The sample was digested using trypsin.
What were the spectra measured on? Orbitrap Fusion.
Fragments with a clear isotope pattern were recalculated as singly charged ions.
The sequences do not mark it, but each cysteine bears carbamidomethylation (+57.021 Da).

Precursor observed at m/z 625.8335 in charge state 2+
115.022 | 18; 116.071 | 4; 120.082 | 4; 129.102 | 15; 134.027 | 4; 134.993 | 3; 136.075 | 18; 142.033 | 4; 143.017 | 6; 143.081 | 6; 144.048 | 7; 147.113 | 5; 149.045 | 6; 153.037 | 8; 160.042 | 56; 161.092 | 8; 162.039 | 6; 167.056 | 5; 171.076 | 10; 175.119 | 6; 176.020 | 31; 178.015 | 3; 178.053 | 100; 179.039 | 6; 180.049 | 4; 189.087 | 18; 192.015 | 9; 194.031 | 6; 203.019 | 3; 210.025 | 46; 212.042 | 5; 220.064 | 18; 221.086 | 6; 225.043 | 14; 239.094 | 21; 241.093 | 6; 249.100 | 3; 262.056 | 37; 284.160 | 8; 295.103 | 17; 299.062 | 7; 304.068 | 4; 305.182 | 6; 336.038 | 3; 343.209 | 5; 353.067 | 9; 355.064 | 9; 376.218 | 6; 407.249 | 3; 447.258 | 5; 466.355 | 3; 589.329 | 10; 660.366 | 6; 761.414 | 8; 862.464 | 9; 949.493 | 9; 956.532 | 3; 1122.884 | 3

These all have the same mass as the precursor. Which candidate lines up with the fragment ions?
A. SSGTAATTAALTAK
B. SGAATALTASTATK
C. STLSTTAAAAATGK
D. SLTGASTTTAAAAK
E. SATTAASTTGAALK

Selected: C, STLSTTAAAAATGK. Matched b and y ions per candidate: 1 for A, 1 for B, 10 for C, 2 for D and 1 for E.

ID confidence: 0.99
Fragment matches: {"147.113": "y1", "305.182": "y3", "376.218": "y4", "447.258": "y5", "589.329": "y7", "660.366": "y8", "761.414": "y9", "862.464": "y10", "949.493": "y11", "189.087": "b2", "129.102": "y1-H2O", "171.076": "b2-H2O", "284.160": "b3-H2O", "161.092": "a2"}